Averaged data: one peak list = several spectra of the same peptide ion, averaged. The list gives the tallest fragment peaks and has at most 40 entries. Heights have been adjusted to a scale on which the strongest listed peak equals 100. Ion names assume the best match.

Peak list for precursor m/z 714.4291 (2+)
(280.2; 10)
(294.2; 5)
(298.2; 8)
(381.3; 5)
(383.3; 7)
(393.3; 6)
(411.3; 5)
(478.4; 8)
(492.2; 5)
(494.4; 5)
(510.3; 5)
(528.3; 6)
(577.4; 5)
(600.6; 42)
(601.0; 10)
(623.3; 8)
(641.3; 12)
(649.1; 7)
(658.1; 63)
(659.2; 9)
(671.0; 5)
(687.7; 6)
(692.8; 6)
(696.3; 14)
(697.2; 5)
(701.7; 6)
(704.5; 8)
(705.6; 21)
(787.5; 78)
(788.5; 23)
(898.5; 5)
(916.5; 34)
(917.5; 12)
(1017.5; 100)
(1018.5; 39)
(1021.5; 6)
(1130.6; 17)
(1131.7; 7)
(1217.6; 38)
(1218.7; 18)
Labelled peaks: b3-H2O at 280.2; y2 at 294.2; b3 at 298.2; a4 at 383.3; b4-H2O at 393.3; b4 at 411.3; y4 at 478.4; b5-H2O at 494.4; y5 at 577.4; b6-H2O at 623.3; b6 at 641.3; y12++ at 658.1; parent-H2O++ at 705.6; y7 at 787.5; y7 isotope at 788.5; y8-H2O at 898.5; y8 at 916.5; y8 isotope at 917.5; y9 at 1017.5; y9 isotope at 1018.5; b10 at 1021.5; y10 at 1130.6; y10 isotope at 1131.7; y11 at 1217.6; y11 isotope at 1218.7
Shortlist: {"LPSITEPIVALFK": "firm"}
Modifications: none | Molecular formula: C69H114N14O18 | Calculated mass: 1426.8436 Da | Intensity explained: 80% | Source protein: Probable NADH-ubiquinone oxidoreductase C947.15c, mitochondrial (SPBC947.15c, O43090) | Residues: 141-153 | Species: Schizosaccharomyces pombe

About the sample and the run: Organism of origin: Schizosaccharomyces pombe. Fragmentation mode: CID. Fragment m/z values are accurate only to about 0.5.